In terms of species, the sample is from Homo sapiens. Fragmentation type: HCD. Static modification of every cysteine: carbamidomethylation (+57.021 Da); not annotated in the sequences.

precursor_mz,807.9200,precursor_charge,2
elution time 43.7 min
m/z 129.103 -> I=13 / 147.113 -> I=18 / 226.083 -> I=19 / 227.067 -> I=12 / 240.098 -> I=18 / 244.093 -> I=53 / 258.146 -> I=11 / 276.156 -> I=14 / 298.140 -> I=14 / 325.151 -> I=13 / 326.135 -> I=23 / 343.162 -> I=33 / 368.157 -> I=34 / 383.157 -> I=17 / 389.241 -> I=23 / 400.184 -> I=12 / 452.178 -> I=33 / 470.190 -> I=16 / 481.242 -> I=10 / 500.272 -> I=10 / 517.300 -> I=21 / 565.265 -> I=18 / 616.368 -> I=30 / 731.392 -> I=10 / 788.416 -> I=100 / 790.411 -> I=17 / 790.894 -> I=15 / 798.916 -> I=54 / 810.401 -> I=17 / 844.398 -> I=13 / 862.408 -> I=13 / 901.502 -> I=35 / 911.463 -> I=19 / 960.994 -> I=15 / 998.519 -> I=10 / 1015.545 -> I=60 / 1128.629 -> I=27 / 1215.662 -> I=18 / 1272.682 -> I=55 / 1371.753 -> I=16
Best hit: QDVGSLNIGDVQLEK (near certain, 99%)
Modified residues: none; Chemical formula: C68H115N19O26; Error: -0.4 ppm; Matched intensity: 77%; Backbone bonds with an ion: 13 of 14; Protein: B-cell antigen receptor complex-associated protein alpha chain (CD79A, P11912); Residues: 211-225; Neutral mass: 1613.825 Da; Order not fixed by the main ion series: Q1-D2
Marked peaks: 129.103 y1-H2O, 147.113 y1, 226.083 b2-H2O, 227.067 b2-NH3, 244.093 b2, 258.146 y2-H2O, 276.156 y2, 325.151 b3-H2O, 326.135 b3-NH3, 343.162 b3, 383.157 b4-NH3, 389.241 y3, 400.184 b4, 470.190 b5-NH3, 500.272 y4-NH3, 517.300 y4, 616.368 y5, 731.392 y6, 788.416 y7, 798.916 precursor-H2O²⁺, 810.401 b8-NH3, 901.502 y8, 998.519 y9-NH3, 1015.545 y9, 1128.629 y10, 1215.662 y11, 1272.682 y12, 1371.753 y13